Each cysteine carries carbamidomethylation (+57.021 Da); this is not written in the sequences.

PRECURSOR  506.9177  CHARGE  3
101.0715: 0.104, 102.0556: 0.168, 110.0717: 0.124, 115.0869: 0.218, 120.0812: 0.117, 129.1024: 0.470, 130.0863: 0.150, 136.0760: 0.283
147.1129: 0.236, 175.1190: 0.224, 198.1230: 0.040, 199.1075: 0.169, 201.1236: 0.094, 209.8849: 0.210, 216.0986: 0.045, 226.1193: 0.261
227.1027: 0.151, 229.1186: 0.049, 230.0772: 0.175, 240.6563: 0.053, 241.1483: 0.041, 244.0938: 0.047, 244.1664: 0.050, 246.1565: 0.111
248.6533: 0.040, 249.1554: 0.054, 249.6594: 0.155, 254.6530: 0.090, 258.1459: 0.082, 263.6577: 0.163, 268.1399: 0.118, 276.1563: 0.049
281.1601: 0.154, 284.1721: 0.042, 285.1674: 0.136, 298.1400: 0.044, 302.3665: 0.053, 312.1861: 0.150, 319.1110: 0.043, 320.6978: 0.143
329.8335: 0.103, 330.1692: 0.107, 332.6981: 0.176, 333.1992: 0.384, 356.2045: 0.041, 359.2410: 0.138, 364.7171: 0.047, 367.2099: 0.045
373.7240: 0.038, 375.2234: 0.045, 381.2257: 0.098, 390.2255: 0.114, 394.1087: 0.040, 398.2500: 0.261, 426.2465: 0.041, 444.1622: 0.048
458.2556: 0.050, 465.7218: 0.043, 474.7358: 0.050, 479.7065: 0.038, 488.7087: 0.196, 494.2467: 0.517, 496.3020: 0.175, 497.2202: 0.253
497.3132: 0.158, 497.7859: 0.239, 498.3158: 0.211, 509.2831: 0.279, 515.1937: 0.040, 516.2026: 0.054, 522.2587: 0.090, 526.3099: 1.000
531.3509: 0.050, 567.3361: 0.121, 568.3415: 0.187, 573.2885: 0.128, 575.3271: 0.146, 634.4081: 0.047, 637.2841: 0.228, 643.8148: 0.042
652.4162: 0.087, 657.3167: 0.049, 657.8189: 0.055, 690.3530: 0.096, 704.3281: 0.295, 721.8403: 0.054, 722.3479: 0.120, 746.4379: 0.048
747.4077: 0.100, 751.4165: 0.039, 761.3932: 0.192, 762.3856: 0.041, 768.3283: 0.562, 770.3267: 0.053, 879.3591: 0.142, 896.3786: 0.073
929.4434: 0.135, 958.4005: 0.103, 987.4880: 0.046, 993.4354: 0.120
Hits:
  QRIQPQMDM(+15.99)VEK [firm]
Theoretical neutral mass: 1517.7330 Da
Intensity explained: 45%
From protein: Ketosamine-3-kinase (FN3KRP, Q9HA64)
Neutral mass: 1517.731 Da
Order not fixed by the main ion series: Q1-R2
Marked peaks:
101.0715,a(1)
102.0556,immonium E
129.1024,y(1)-H2O
130.0863,y(1)-NH3
147.1129,y(1)
254.6530,b(4)-H2O²⁺
258.1459,y(2)-H2O
263.6577,b(4)²⁺
268.1399,b(2)-NH3
276.1563,y(2)
285.1674,b(2)
312.1861,b(5)²⁺
367.2099,b(6)-H2O²⁺
375.2234,y(3)
381.2257,b(3)-NH3
394.1087,int. MDM(+15.99)
398.2500,b(3)
488.7087,y(8)-NH3²⁺
497.2202,y(8)²⁺
498.3158,a(4)
509.2831,b(4)-NH3
522.2587,y(4)
526.3099,b(4)
573.2885,y(5)-CH4SO
637.2841,y(5)
704.3281,y(6)-CH4SO
751.4165,b(6)
768.3283,y(6)
879.3591,y(7)-NH3
896.3786,y(7)
929.4434,y(8)-CH4SO
993.4354,y(8)

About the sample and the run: Sample from Homo sapiens. Sample details: material: cultured breast cancer cells. Digestion was done with trypsin. MS/MS fragmentation: HCD.